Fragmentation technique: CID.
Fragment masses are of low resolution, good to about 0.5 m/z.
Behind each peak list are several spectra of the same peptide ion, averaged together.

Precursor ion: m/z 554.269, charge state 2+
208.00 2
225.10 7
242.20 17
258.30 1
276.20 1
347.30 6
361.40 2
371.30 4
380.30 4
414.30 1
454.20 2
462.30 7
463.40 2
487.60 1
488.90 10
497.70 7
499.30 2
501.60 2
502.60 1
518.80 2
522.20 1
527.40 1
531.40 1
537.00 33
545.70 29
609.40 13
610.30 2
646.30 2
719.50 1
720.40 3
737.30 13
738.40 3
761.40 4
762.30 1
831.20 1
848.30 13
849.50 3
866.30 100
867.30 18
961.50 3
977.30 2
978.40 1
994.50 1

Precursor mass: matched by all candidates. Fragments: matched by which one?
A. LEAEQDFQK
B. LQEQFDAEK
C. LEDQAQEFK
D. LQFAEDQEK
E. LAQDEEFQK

B (LQEQFDAEK). Matched b and y ion counts: 4 for A, 14 for B, 4 for C, 8 for D and 5 for E.

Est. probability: 0.99
What each peak is: 225.10 (b2-NH3+), 242.20 (b2+), 276.20 (y2+), 347.30 (y3+), 371.30 (b3+), 462.30 (y4+), 463.40 (y4+ isotope), 488.90 (y8-H2O++), 497.70 (y8++), 499.30 (b4+), 609.40 (y5+), 610.30 (y5+ isotope), 720.40 (y6-NH3+), 737.30 (y6+), 738.40 (y6+ isotope), 761.40 (b6+), 762.30 (b6+ isotope), 866.30 (y7+), 867.30 (y7+ isotope), 961.50 (b8+)